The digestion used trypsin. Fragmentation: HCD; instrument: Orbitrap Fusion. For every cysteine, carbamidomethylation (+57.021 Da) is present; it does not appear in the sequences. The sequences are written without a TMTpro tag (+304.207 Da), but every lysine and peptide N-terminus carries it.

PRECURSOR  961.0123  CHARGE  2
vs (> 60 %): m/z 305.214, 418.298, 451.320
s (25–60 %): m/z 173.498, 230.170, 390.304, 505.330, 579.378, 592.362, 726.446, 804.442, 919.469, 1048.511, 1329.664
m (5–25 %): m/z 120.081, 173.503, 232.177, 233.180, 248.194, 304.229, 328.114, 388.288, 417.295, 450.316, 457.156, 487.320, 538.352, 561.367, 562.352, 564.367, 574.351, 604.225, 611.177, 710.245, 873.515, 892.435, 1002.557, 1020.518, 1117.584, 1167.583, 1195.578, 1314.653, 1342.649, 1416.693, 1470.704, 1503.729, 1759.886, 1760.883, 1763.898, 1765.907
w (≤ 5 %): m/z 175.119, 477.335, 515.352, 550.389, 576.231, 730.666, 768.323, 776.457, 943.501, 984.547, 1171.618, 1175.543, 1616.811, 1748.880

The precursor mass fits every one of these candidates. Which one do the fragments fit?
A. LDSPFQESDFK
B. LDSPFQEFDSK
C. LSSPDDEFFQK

Answer: C
The b and y ions that match come to 4 for A, 5 for B and 18 for C.

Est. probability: 99%
Peak labels: 451.320 (y1 +K) | 579.378 (y2 +Q) | 726.446 (y3 +F) | 873.515 (y4 +F) | 1002.557 (y5 +E) | 1117.584 (y6 +D) | 1329.664 (y8 +PD) | 1416.693 (y9 +S) | 1503.729 (y10 +S) | 418.298 (b1 +L) | 505.330 (b2 +S) | 592.362 (b3 +S) | 804.442 (b5 +PD) | 919.469 (b6 +D) | 1048.511 (b7 +E) | 1195.578 (b8 +F) | 1342.649 (b9 +F) | 1470.704 (b10 +Q) | 561.367 (y2-H2O) | 562.352 (y2-NH3) | 984.547 (y5-H2O) | 487.320 (b2-H2O) | 574.351 (b3-H2O) | 390.304 (a1) | 477.335 (a2) | 564.367 (a3) | 1020.518 (a7) | 1167.583 (a8) | 1314.653 (a9) | 328.114 (int PDD) | 457.156 (int PDDE) | 604.225 (int PDDEF) | 120.081 (imm. F) | 305.214 (intact tag)